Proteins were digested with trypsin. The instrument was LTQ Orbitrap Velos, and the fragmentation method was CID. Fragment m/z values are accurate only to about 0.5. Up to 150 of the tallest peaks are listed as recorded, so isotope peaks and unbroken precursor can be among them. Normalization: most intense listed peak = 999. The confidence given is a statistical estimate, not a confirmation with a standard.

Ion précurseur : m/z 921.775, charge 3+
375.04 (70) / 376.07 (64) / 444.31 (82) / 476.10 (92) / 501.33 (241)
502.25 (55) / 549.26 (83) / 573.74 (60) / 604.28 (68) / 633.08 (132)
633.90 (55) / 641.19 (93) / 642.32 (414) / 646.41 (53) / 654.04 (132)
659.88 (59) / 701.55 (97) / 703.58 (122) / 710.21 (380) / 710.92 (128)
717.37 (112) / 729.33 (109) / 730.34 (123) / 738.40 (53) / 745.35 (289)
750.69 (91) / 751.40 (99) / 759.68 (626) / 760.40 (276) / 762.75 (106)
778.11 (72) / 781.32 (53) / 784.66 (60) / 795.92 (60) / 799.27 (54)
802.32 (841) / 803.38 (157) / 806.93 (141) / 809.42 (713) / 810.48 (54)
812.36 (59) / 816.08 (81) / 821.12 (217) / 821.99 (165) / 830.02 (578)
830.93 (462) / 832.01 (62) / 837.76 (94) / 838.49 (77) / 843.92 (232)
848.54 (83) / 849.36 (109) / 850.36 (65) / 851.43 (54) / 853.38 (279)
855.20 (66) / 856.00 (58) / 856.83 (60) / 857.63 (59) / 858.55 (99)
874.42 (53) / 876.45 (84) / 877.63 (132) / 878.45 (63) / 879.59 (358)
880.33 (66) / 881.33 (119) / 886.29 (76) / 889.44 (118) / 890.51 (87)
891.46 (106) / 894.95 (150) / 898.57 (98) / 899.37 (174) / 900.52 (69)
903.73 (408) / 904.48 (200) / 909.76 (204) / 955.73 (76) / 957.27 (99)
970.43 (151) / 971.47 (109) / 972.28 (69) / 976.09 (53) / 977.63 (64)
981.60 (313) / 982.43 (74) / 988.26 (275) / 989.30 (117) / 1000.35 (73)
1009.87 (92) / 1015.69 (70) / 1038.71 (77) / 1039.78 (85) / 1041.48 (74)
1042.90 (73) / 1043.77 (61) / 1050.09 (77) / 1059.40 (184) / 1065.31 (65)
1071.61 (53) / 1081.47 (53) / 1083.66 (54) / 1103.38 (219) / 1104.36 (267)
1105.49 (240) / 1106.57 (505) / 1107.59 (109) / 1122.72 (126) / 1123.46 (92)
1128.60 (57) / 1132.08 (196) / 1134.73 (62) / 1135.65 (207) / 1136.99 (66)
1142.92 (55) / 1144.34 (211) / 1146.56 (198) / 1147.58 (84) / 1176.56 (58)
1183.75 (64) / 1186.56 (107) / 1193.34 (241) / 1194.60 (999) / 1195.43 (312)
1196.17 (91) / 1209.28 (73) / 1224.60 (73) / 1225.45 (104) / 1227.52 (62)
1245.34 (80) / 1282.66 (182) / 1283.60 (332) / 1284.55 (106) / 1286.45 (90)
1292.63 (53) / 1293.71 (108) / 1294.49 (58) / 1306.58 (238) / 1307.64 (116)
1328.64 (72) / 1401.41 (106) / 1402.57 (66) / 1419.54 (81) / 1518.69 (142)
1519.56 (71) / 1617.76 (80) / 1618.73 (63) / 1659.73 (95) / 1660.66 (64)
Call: NM(ox)ITGAAQM(ox)DGAILVVSDADGPMPQTK
How sure: 90%
Modified residues: oxidation on M2 and oxidation on M9 | Explained intensity: 24% | Backbone bonds with an ion: 10 of 26 | Observed mass: 2762.303 Da | Order not fixed by the main ion series: N1-I3, G5-D10, G11-A12, D18-P24, Q25-K27
Explained peaks: 1059.40 (y10+) | 1146.56 (y11+) | 729.33 (y14++) | 375.04 (b3+) | 476.10 (b4+) | 1065.31 (b10+) | 1193.34 (b12+) | 1306.58 (b13+) | 654.04 (b13++) | 1419.54 (b14+) | 710.21 (b14++) | 1518.69 (b15+) | 759.68 (b15++) | 1617.76 (b16+) | 809.42 (b16++) | 1194.60 (b24++) | 1041.48 (y10-H2O+) | 1227.52 (y12-H2O+) | 1104.36 (b11-H2O+) | 1176.56 (b12-NH3+) | 701.55 (y6+ or b14-H2O++) | 1147.58 (y11+ 13C) | 1307.64 (b13+ 13C) | 1519.56 (b15+ 13C) | 1618.73 (b16+ 13C)